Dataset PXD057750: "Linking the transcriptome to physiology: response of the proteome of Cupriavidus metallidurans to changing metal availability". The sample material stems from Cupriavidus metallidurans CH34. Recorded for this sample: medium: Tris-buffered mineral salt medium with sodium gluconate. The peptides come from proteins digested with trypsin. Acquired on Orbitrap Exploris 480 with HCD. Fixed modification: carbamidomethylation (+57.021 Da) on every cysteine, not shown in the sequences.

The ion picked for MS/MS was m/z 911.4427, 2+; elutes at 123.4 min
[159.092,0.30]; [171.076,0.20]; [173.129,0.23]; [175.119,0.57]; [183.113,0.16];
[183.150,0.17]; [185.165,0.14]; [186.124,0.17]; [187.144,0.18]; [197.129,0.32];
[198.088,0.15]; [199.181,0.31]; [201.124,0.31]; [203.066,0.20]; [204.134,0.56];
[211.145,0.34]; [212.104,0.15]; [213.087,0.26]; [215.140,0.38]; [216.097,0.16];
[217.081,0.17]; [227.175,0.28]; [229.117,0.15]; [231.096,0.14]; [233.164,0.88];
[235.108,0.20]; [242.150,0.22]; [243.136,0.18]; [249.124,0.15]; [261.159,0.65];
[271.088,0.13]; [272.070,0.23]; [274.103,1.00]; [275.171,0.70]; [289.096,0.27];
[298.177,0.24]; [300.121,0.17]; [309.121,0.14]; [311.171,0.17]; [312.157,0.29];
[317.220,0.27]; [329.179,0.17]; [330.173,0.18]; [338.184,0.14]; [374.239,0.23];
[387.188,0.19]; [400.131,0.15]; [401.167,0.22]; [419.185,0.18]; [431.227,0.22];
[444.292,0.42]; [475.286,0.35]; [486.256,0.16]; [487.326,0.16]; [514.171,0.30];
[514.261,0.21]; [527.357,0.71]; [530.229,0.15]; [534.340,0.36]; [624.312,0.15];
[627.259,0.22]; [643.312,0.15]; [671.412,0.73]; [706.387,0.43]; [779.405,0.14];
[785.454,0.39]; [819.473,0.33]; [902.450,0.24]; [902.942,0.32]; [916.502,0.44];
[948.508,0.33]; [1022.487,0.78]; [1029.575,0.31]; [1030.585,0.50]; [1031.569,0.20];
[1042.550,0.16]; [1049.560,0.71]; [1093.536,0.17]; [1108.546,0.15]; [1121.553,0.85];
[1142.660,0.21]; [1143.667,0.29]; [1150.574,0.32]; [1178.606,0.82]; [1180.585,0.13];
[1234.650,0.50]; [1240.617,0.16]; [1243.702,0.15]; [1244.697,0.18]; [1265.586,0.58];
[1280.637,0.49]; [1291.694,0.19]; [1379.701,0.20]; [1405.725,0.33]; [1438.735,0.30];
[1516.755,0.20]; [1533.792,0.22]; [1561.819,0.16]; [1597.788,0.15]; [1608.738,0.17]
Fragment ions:
175.119 y1
271.088 b2-H2O
272.070 b2-NH3
289.096 b2
400.131 b3-NH3
514.171 b4-NH3
534.340 y4
627.259 b5-NH3
706.387 y6
819.473 y7
948.508 y8
1049.560 y9
1178.606 y10
1291.694 y11
1405.725 y12
1516.755 y13-NH3
1533.792 y13
Best match: QCQNLETELGDFVLR
Confidence: confident
Alternative assignments: none found
Mods: only the fixed ones
Monoisotopic mass: 1820.8727 Da
Mass error: -1.0 ppm
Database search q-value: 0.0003
From protein: Glutamyl-Q tRNA(Asp) synthetase (gluQ, Q1LK68)
Probable co-eluting peptide: SDALYESSIQSLPLLGK/2 at m/z 910.99, with b2 203.066, y2 204.134, b3 274.103, y3 317.220, b4 387.188, y5 527.357